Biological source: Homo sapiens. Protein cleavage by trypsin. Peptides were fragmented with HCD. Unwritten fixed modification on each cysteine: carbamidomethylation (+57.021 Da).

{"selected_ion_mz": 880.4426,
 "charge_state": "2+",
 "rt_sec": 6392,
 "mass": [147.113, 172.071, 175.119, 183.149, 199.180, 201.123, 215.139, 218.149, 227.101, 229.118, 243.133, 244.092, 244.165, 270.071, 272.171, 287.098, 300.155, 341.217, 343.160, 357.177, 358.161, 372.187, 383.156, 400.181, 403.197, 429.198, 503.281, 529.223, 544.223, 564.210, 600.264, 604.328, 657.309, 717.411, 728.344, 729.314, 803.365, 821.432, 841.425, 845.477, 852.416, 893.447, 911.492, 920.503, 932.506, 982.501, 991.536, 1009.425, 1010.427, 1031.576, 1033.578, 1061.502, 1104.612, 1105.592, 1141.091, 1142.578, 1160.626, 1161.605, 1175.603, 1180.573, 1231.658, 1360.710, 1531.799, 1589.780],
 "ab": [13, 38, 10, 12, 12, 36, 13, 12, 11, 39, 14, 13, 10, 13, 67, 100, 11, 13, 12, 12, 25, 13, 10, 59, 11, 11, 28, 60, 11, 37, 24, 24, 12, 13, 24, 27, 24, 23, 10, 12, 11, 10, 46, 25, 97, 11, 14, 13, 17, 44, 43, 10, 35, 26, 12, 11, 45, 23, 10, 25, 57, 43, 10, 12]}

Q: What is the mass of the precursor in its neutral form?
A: Evaluating 2 × (m/z − 1.00728) gives 1758.871 Da.

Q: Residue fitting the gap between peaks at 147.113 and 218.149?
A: A difference of 71.036 is observed; it matches alanine (A), residue mass 71.037.

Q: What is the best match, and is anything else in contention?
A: (+43.01)-QDLEAEVSQLTGEVAK
Confidence: secure

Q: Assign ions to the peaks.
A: 287.10 is b2, 932.51 is y9, 529.22 is b4, 400.18 is b3, 1231.66 is y12, 1160.63 is y11, 1031.58 is y10, 1360.71 is y13, 229.12 is int DL, 172.07 is b1, 201.12 is y2-NH3, 503.28 is y5, 729.31 is b6, 358.16 is int DLE, 604.33 is y6, 600.26 is b5, 243.13 is int LE, 717.41 is y7, 215.14 is int LT, 147.11 is y1, 270.07 is b2-NH3, 372.19 is a3, 357.18 is int GEVA, 218.15 is y2, 845.48 is y8, 429.20 is int DLEA, 300.16 is int AEV, 383.16 is b3-NH3

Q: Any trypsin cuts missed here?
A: Missed sites: 0.

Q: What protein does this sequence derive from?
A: Protein diaphanous homolog 1 (DIAPH1, O60610), residues 535 to 550.

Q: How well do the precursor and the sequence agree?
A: Error +4.0 ppm vs. calculated m/z 880.4391.